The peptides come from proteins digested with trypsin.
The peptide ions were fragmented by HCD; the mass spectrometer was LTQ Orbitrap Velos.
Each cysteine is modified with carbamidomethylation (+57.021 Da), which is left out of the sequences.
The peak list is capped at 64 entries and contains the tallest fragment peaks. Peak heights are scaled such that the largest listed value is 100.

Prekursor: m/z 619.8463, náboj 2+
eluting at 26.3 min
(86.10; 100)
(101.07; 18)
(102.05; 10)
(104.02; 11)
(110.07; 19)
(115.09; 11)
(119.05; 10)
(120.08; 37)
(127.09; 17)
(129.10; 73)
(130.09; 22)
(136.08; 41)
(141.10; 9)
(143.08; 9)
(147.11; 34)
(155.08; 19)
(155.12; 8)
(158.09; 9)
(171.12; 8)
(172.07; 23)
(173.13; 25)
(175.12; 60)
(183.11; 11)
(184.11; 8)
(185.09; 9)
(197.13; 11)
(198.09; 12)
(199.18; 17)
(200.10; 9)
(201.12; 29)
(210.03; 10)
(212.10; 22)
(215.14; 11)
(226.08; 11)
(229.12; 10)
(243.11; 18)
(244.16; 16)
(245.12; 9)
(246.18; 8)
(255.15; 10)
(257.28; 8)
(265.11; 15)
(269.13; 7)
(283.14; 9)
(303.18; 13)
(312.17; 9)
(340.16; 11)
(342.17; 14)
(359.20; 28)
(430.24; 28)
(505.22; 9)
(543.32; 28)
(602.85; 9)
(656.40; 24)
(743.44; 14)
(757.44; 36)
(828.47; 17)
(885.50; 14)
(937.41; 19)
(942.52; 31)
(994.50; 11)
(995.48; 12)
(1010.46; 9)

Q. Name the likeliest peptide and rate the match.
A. AAGPGGATLLAPSR
ID confidence: near certain

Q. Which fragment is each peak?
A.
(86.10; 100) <imm L/I>
(101.07; 18) <unassigned>
(102.05; 10) <unassigned>
(104.02; 11) <unassigned>
(110.07; 19) <unassigned>
(115.09; 11) <a2>
(119.05; 10) <unassigned>
(120.08; 37) <unassigned>
(127.09; 17) <unassigned>
(129.10; 73) <unassigned>
(130.09; 22) <unassigned>
(136.08; 41) <unassigned>
(141.10; 9) <unassigned>
(143.08; 9) <b2>
(147.11; 34) <unassigned>
(155.08; 19) <unassigned>
(155.12; 8) <unassigned>
(158.09; 9) <y1-NH3>
(171.12; 8) <unassigned>
(172.07; 23) <unassigned>
(173.13; 25) <unassigned>
(175.12; 60) <y1>
(183.11; 11) <unassigned>
(184.11; 8) <unassigned>
(185.09; 9) <unassigned>
(197.13; 11) <unassigned>
(198.09; 12) <unassigned>
(199.18; 17) <unassigned>
(200.10; 9) <b3>
(201.12; 29) <unassigned>
(210.03; 10) <unassigned>
(212.10; 22) <int GPG>
(215.14; 11) <unassigned>
(226.08; 11) <unassigned>
(229.12; 10) <unassigned>
(243.11; 18) <unassigned>
(244.16; 16) <unassigned>
(245.12; 9) <y2-NH3>
(246.18; 8) <unassigned>
(255.15; 10) <unassigned>
(257.28; 8) <unassigned>
(265.11; 15) <unassigned>
(269.13; 7) <unassigned>
(283.14; 9) <int AGPG>
(303.18; 13) <unassigned>
(312.17; 9) <unassigned>
(340.16; 11) <unassigned>
(342.17; 14) <y3-NH3>
(359.20; 28) <y3>
(430.24; 28) <y4>
(505.22; 9) <unassigned>
(543.32; 28) <y5>
(602.85; 9) <unassigned>
(656.40; 24) <y6>
(743.44; 14) <unassigned>
(757.44; 36) <y7>
(828.47; 17) <y8>
(885.50; 14) <y9>
(937.41; 19) <unassigned>
(942.52; 31) <y10>
(994.50; 11) <unassigned>
(995.48; 12) <unassigned>
(1010.46; 9) <unassigned>

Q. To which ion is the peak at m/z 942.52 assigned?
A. m/z 942.52 corresponds to y10, i.e. the last 10 residues (GGATLLAPSR), charge 1+.

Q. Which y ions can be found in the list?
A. y1, y3, y4, y5, y6, y7, y8, y9 and y10.

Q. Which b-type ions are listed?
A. b2 and b3.

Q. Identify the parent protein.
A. Apical junction component 1 homolog (Ajm1, A2AJA9), residues 617 to 630.